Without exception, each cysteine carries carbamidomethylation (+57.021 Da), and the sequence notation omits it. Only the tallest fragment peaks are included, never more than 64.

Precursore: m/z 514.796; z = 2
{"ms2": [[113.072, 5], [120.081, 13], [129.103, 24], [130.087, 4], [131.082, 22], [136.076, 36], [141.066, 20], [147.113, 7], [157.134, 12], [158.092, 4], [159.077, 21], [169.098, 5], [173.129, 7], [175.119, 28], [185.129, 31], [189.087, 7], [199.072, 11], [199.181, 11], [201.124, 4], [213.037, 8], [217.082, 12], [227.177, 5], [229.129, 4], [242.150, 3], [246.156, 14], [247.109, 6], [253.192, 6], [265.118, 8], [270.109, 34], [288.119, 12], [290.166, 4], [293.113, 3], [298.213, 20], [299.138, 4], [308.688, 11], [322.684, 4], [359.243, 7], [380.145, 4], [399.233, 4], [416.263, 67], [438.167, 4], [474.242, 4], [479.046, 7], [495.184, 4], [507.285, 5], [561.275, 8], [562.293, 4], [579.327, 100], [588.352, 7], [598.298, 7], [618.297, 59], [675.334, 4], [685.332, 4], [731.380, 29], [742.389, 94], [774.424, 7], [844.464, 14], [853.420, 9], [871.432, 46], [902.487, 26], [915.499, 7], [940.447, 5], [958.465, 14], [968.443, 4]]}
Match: IALLGSGGGQR
Conf.: almost certain, 99%
Lower-ranked matches: none
Formula: C43H77N15O14
Intensity explained: 22%
Bond coverage: 7 of 10
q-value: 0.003
Specificity: one end was not made by the enzyme
Residues whose order the peaks leave open: G7-Q10
Fragment matches:
m/z 175.12: y1
m/z 474.24: y5
m/z 561.28: y6
m/z 618.30: y7
m/z 731.38: y8
m/z 844.46: y9
m/z 915.50: y10
m/z 185.13: b2
m/z 298.21: b3
m/z 158.09: y1-NH3
m/z 157.13: a2

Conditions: Taxon: Danio rerio. Recorded for this sample: material: gastrointestinal tract. The protein sample was treated with trypsin for digestion. Mass spectrometer: Q Exactive HF. Fragmentation method: HCD.